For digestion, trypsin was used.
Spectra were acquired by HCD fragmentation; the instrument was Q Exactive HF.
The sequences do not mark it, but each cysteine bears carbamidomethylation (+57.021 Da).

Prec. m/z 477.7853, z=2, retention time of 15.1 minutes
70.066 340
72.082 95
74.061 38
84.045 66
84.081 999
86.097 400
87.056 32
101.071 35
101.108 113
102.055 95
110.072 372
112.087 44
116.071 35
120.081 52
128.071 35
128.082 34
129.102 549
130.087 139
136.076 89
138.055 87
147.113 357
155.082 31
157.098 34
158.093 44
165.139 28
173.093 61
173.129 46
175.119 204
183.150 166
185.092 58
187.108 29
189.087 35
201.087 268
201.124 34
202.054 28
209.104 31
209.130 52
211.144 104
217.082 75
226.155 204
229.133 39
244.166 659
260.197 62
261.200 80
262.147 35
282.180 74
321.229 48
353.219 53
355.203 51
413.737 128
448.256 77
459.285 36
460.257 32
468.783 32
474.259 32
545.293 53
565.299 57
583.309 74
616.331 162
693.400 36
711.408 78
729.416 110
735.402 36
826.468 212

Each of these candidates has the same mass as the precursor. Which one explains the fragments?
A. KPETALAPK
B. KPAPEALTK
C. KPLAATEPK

Answer: C

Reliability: 0.99
Annotated peaks: imm(K-NH3) = 84.081, y2 = 244.166, y1-H2O = 129.102, imm(L/I) = 86.097, y1 = 147.113, imm(P) = 70.066, y8 = 826.468, b2 = 226.155, internal-PL-CO = 183.150, y6 = 616.331, y1-NH3 = 130.087, y8^2+ = 413.737, a1 = 101.108, y7 = 729.416, internal-PL = 211.144, imm(E) = 102.055, b7 = 711.408, internal-PLAATE = 583.309, internal-PLA = 282.180, imm(E-H2O) = 84.045, internal-AT = 173.093, y5 = 545.293, internal-PLAA = 353.219, b2-NH3 = 209.130, b3-H2O = 321.229, imm(T) = 74.061, b7-H2O = 693.400, p-H2O^2+ = 468.783, y4 = 474.259, internal-AT-H2O = 155.082